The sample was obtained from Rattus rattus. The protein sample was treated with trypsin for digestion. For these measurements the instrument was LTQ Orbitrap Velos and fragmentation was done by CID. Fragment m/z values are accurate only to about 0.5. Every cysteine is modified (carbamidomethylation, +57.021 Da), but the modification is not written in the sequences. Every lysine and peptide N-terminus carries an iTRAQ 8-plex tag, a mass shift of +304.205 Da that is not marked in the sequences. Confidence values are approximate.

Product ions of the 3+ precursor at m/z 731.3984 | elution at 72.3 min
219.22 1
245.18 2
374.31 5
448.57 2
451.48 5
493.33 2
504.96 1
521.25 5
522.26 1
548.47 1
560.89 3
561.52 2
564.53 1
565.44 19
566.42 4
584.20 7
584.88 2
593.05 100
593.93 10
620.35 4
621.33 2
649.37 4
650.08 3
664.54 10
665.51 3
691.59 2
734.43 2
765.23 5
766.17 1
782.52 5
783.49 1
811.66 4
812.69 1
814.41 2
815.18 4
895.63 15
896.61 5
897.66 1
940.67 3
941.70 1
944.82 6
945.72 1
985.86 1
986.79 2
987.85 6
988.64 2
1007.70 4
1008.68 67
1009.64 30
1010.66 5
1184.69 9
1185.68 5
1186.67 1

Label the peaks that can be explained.
m/z 451.48: y1
m/z 565.44: y2
m/z 664.54: y3
m/z 811.66: y4
m/z 940.67: y5
m/z 1184.69: y7
m/z 593.05: y7^2+
m/z 649.37: y8^2+
m/z 782.52: b5
m/z 895.63: b6
m/z 1008.68: b7
m/z 765.23: b11^2+
m/z 620.35: b3-18
m/z 566.42: y2 isotope
m/z 621.33: b3-18 isotope
m/z 665.51: y3 isotope
m/z 783.49: b5 isotope
m/z 812.69: y4 isotope
m/z 896.61: b6 isotope
m/z 941.70: y5 isotope
m/z 1009.64: b7 isotope
m/z 1185.68: y7 isotope

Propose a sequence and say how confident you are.
- AFDSGIIPM(ox)EFVNK (confident, 99%)

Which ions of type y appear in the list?
y1, y2, y3, y4, y5, y7 and y8.